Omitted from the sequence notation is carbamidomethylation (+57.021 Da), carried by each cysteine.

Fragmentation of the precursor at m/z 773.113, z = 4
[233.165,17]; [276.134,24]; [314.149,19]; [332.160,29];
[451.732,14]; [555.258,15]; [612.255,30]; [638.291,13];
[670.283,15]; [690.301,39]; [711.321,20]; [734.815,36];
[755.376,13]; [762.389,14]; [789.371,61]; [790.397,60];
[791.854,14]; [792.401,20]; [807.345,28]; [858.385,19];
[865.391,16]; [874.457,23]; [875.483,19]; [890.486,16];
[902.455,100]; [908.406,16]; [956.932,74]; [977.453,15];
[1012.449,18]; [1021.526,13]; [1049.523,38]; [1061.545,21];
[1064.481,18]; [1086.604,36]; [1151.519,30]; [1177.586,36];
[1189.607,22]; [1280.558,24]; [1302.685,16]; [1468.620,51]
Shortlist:
1. FRCPEVLFQPSFIGMESSGIHDCTFK 0.99
Modified residues: only the fixed ones
Chemical formula: C138H205N35O40S3
Calculated monoisotopic mass: 3088.4245 Da
Bonds covered: 14 of 25
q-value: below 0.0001
Source protein: Actin (ACT1, D7FQK6)
Residues: 256-281
Precursor neutral mass: 3088.423 Da
Order not fixed by the main ion series: F1-E5, S11-I13, G14-M15, G19-I20, C23-K26
Fragment matches: internal-FQ (276.134) | internal-PSF-18 (314.149) | internal-PSF (332.160) | b7^2 (451.732) | y4 (555.258) | y17^3 (638.291) | y5 (670.283) | b5 (690.301) | y13^2 (734.815) | b6 (789.371) | y6 (807.345) | a7 (874.457) | b7 (902.455) | y16^2 (908.406) | y17^2 (956.932) | y8 (977.453) | y18-17^2 (1012.449) | a8 (1021.526) | b8 (1049.523) | y9 (1064.481) | y10 (1151.519) | b9 (1177.586) | y11 (1280.558) | y13 (1468.620)

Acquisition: Sample source (organism): Ectocarpus siliculosus. Sample conditions: strain: Ec32; material: histones from isolated nuclei; extract: acid-extracted histones, SDS-PAGE gel band, protease digest. Protein digestion was performed with trypsin. Spectra were recorded on Q Exactive HF-X using HCD fragmentation.